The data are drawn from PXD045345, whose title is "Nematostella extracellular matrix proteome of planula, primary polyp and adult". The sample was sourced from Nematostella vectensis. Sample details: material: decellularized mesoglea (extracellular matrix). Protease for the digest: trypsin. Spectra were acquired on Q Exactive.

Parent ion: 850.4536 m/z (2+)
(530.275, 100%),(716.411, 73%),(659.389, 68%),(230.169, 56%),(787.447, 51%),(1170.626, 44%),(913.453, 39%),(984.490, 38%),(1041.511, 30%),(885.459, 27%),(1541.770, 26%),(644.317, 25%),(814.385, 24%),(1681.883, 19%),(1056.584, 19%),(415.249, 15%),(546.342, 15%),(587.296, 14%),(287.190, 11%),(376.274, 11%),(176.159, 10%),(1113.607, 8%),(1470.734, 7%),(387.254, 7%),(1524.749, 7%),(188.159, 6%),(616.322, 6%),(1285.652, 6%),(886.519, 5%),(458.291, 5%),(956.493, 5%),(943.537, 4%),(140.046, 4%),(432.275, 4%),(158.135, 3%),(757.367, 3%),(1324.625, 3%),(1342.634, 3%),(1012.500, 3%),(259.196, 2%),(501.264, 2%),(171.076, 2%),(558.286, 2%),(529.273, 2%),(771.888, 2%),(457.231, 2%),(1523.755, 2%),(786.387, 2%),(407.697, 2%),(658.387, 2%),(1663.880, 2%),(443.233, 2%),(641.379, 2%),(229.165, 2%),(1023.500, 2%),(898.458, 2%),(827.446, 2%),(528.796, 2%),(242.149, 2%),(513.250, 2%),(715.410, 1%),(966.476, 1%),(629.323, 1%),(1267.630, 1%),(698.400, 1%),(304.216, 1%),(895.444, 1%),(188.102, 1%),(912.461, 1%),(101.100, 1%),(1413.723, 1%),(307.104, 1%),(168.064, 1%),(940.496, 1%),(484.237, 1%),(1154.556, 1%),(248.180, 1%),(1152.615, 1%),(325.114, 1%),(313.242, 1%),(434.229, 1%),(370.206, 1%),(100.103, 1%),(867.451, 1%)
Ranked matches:
  (tmt)-GQDGGP(ox)GVAGP(ox)P(ox)GK(tmt) (confidence 75%)
Fragment annotation:
- 376.274: y1 +K(tmt)
- 546.342: y3 +P(ox)G
- 659.389: y4 +P(ox)
- 716.411: y5 +G
- 787.447: y6 +A
- 886.519: y7 +V
- 943.537: y8 +G
- 1056.584: y9 +P(ox)
- 528.796: y9++
- 1113.607: y10 +G
- 1170.626: y11 +G
- 1285.652: y12 +D
- 1413.723: y13 +Q
- 287.190: b1 +(tmt)-G
- 415.249: b2 +Q
- 530.275: b3 +D
- 587.296: b4 +G
- 644.317: b5 +G
- 757.367: b6 +P(ox)
- 814.385: b7 +G
- 913.453: b8 +V
- 984.490: b9 +A
- 1041.511: b10 +G
- 1154.556: b11 +P(ox)
- 1324.625: b13 +P(ox)G
- 641.379: y4-H2O
- 513.250: b3-NH3
- 895.444: b8-H2O
- 966.476: b9-H2O
- 1023.500: b10-H2O
- 259.196: a1
- 387.254: a2
- 616.322: a5
- 786.387: a7
- 885.459: a8
- 956.493: a9
- 171.076: int GP(ox)
- 230.169: cleaved tag